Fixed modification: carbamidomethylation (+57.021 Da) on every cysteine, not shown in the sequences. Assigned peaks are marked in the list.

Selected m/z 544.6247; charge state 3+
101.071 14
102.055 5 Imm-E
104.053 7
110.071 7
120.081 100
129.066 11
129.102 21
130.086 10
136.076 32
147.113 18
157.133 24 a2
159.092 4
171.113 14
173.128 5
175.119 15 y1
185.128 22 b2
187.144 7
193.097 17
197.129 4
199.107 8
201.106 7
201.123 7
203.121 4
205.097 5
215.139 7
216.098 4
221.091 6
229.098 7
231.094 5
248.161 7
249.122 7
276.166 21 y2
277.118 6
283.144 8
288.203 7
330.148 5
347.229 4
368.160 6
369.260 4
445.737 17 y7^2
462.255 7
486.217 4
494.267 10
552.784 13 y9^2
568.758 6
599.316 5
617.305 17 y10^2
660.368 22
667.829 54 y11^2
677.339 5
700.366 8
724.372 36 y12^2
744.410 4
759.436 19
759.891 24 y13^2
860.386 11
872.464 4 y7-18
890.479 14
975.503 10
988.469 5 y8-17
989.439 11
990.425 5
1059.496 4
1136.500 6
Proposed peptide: LAITEVDLERSETR (confidence 99%)
Formula: C68H118N20O26
Monoisotopic mass: 1630.8526 Da
Precursor error: -0.2 ppm
Explained intensity: 33%
Backbone bonds with an ion: 8 of 13
Order not shown by the fragments: V6-D7, L8-E12

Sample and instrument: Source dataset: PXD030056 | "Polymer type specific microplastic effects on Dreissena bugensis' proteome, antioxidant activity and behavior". Sample source (organism): Dreissena rostriformis bugensis. Conditions of this sample: material: digestive gland. Digestion was done with trypsin. The experiment used Q Exactive HF-X as its mass spectrometer.